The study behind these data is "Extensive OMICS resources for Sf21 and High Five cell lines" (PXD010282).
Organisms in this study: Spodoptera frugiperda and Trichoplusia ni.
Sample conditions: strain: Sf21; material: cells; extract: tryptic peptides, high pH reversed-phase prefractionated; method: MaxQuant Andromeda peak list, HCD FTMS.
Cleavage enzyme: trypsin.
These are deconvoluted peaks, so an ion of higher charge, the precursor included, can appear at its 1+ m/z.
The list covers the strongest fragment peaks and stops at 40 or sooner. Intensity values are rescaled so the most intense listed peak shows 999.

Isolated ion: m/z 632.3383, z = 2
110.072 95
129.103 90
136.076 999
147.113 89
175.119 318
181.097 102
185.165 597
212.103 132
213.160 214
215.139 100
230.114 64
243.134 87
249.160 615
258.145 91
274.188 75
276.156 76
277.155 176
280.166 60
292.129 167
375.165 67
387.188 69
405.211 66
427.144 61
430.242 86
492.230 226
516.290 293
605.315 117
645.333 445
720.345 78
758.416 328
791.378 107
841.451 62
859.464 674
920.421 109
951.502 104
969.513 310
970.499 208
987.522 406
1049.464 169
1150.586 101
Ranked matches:
1. IYQTIENQVR (0.99)
PTMs: none; Precursor error: +0.1 ppm
Ions assigned: 136.076 is immonium Y, 175.119 is y1+, 212.103 is int(QT-H2O), 215.139 is int(TI), 230.114 is int(QT), 243.134 is int(IE), 249.160 is a2+, 274.188 is y2+, 277.155 is b2+, 292.129 is int(YQ), 405.211 is b3+, 516.290 is y4+, 645.333 is y5+, 758.416 is y6+, 841.451 is y7-H2O+, 859.464 is y7+, 969.513 is y8-H2O+, 970.499 is y8-NH3+, 987.522 is y8+, 1150.586 is y9+